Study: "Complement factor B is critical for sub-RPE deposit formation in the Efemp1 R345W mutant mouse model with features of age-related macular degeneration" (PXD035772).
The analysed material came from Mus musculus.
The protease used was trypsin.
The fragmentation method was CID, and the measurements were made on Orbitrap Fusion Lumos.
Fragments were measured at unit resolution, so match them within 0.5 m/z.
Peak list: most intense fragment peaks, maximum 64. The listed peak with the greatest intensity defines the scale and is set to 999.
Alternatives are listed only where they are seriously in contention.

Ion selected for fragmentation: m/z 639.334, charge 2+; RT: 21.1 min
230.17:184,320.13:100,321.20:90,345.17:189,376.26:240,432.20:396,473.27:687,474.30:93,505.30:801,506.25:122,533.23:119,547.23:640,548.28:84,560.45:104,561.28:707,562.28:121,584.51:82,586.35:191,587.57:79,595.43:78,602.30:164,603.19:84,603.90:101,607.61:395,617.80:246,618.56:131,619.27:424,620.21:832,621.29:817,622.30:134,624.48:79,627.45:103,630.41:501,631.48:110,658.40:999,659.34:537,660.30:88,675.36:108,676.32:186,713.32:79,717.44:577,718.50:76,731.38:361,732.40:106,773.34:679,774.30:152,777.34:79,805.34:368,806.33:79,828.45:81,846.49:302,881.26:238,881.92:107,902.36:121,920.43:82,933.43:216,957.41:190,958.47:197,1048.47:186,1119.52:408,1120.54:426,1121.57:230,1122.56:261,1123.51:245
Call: (+229.16)-DSEPDEK(+229.16), probability 0.99
Modified residues: a TMT 6/10/11-plex tag on the N-terminus and a TMT 6/10/11-plex tag on K7; Formula: C48[13C]8H90N10[15N]2O21; Matched intensity: 47%; Observed mass: 1276.653 Da; Order not fixed by the main ion series: none
Assignments:
  658.40 b4
  620.21 y3
  505.30 y2
  561.28 b3
  773.34 b5
  717.44 y4
  659.34 b4 isotope
  630.41 precursor-H2O 2+
  432.20 b2
  846.49 y5
  376.26 y1
  933.43 y6
  345.17 b1
  602.30 y3-H2O
  774.30 b5 isotope
  506.25 y2 isotope
  902.36 b6
  562.28 b3 isotope
  533.23 a3
  603.19 y3-H2O isotope
  828.45 y5-H2O
  718.50 y4 isotope